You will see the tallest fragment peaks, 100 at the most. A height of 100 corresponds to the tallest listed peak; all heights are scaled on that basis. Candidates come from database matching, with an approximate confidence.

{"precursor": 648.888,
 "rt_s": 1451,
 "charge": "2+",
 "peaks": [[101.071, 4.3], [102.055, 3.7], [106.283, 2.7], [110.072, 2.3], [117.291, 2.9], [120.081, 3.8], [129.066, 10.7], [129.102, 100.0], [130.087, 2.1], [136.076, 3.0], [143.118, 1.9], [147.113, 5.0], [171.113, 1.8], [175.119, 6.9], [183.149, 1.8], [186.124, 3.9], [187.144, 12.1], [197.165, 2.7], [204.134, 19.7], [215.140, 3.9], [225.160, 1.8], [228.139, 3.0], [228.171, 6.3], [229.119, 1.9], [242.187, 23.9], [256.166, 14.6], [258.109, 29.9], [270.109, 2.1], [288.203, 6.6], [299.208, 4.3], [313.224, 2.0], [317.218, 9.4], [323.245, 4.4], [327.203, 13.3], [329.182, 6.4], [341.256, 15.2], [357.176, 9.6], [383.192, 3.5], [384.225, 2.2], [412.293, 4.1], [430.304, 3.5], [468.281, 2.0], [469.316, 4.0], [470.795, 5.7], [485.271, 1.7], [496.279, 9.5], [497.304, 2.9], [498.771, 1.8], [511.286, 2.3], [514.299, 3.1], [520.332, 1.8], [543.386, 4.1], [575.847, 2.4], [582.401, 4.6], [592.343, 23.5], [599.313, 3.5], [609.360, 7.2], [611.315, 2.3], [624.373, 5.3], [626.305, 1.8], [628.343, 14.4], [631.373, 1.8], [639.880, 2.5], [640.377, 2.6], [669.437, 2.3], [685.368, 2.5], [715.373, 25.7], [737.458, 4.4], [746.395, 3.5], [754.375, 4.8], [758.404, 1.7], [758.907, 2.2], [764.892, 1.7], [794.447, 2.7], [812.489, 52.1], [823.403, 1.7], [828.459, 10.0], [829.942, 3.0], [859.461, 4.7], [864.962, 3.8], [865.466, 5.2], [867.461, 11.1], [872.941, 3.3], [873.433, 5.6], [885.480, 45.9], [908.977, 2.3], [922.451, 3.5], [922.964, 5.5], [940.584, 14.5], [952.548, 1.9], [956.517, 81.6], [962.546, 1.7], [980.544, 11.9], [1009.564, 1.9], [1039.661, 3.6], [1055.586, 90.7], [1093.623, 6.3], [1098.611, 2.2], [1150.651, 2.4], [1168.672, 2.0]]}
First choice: IKVAGLSPNELR
Probability: 99%
PTMs: none; Chemical formula: C57H101N17O17; Monoisotopic mass: 1295.7561 Da; Share of listed intensity explained: 48%; Bond coverage: 9 of 11; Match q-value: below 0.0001; Species: Cellulophaga lytica; Precursor neutral mass: 1295.761 Da; Residues the ladder does not order: P8-E10
Labelled peaks: 175.119 y1 | 288.203 y2 | 628.343 y5 | 715.373 y6 | 828.459 y7 | 885.480 y8 | 956.517 y9 | 1055.586 y10 | 592.343 y11²⁺ | 242.187 b2 | 341.256 b3 | 412.293 b4 | 469.316 b5 | 582.401 b6 | 669.437 b7 | 1009.564 b10 | 611.315 y5-NH3 | 225.160 b2-NH3 | 323.245 b3-H2O | 496.279 b10-H2O²⁺ | 639.880 parent-H2O²⁺ | 640.377 parent-NH3²⁺ | 101.071 int. AG-CO | 129.066 int. AG | 143.118 int. VA-CO | 171.113 int. VA | 228.171 int. KV | 299.208 int. KVA | 329.182 int. AGLS | 357.176 int. NEL | 102.055 imm(E)

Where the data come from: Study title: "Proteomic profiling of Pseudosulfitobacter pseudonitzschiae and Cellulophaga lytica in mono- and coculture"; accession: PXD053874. The study's record names Cellulophaga lytica and Pseudosulfitobacter pseudonitzschiae. Experimental condition: material: cells from agar colonies; medium: RMAR agar (1.2% agar). Digest: trypsin. Instrument: Orbitrap Exploris 480, HCD.